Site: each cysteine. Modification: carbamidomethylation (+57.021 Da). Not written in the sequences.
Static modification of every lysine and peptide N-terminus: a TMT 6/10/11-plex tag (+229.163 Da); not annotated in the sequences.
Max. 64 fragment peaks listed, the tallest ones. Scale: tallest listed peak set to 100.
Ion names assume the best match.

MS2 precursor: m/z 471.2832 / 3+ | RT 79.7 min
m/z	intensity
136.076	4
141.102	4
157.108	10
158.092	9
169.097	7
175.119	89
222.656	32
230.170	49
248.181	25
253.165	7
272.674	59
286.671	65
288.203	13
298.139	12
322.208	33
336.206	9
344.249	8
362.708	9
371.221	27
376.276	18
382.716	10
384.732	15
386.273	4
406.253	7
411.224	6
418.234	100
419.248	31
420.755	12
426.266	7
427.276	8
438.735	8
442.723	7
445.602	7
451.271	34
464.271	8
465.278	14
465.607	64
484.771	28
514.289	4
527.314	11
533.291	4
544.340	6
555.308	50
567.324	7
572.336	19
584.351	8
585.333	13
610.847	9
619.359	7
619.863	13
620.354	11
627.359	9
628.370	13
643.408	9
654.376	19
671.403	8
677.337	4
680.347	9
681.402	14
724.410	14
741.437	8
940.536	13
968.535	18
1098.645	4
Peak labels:
y1	175.119
y3^2	222.656
y6	741.437
y6^2	371.221
y7^2	420.755
b1	386.273
b3	572.336
b3^2	286.671
b4	671.403
b4^2	336.206
b5^2	384.732
b7	968.535
b7^2	484.771
b9^2	619.359
y1-H2O	157.108
y1-NH3	158.092
y3-NH3	427.276
y5-NH3	627.359
y6-NH3	724.410
y6-NH3^2	362.708
b2-NH3	426.266
b3-NH3	555.308
b4-NH3	654.376
b9-NH3^2	610.847
a3	544.340
a4	643.408
a7	940.536
p-H2O^3	465.278
p-NH3^3	465.607
int PA-CO	141.102
int PA	169.097
int PAE	298.139
int PAEL	411.224
int PAELR	567.324
cleaved tag	230.170
Proposed peptide: RGEVPAELRR (prob. 0.99)
Mods: only the fixed ones
Elemental formula: C57[13C]4H107N20[15N]O17
Monoisotopic mass: 1410.8258 Da
Precursor error: +1.4 ppm
Cleavages seen: 6 of 9
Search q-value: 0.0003
Source protein: NSFL1 cofactor p47 (NSFL1C, Q9UNZ2)
Protein positions: 215-224
Taxon: Homo sapiens

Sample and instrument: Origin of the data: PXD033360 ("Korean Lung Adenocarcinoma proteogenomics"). The biological source of the sample is Homo sapiens. Sample conditions: material: lung tissue; clinical group: never-smoker lung adenocarcinoma without EGFR or ALK alteration; extract: tryptic peptides, high-pH reversed-phase fraction, global proteome; fraction: 23. The digestion used trypsin. MS2 spectra: HCD, acquired on Q Exactive.